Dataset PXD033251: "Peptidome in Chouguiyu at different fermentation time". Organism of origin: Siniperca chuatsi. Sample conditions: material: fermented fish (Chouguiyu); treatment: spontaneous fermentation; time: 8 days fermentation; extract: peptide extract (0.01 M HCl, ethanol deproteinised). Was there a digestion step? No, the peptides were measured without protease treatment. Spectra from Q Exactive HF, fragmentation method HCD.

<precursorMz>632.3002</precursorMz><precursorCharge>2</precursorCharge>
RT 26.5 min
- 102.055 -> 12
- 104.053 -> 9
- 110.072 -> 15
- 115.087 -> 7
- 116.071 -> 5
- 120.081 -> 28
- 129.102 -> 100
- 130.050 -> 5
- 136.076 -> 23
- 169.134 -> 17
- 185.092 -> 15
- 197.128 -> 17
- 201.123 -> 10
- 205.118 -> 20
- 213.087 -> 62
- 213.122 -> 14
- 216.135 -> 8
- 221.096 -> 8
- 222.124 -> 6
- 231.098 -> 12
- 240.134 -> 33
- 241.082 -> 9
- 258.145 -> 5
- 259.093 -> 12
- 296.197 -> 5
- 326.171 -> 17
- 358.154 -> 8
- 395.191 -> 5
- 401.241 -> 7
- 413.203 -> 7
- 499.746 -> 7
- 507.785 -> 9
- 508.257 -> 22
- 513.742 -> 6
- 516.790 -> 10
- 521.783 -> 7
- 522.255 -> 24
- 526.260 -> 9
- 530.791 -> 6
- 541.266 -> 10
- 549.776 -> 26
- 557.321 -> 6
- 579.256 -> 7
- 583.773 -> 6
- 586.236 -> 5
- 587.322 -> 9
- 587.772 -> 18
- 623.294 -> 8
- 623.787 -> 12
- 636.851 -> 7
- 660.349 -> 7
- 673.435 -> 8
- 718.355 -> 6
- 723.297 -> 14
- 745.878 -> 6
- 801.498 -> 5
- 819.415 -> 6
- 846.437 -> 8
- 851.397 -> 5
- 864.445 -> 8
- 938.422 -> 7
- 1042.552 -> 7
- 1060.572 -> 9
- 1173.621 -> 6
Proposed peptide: PDLSKHNNHMA - 99%
Mods: none
Chemical formula: C52H82N18O17S
Monoisotopic mass: 1262.5826 Da
Error: +2.6 ppm
Intensity explained: 34%
Backbone bonds with an ion: 9 of 10
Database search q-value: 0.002
Precursor neutral mass: 1262.586 Da
Identified fragments: 104.053 is imm M; 110.072 is imm H; 185.092 is a2; 213.087 is b2; 221.096 is y2; 326.171 is b3; 358.154 is y3; 395.191 is b4-H2O; 413.203 is b4; 513.742 is b9-NH3^2+; 522.255 is b9^2+; 526.260 is y9^2+; 579.256 is b10-NH3^2+; 583.773 is y10^2+; 586.236 is y5; 587.772 is b10^2+; 623.294 is parent-H2O^2+; 623.787 is parent-NH3^2+; 660.349 is b6-H2O; 723.297 is y6; 851.397 is y7; 938.422 is y8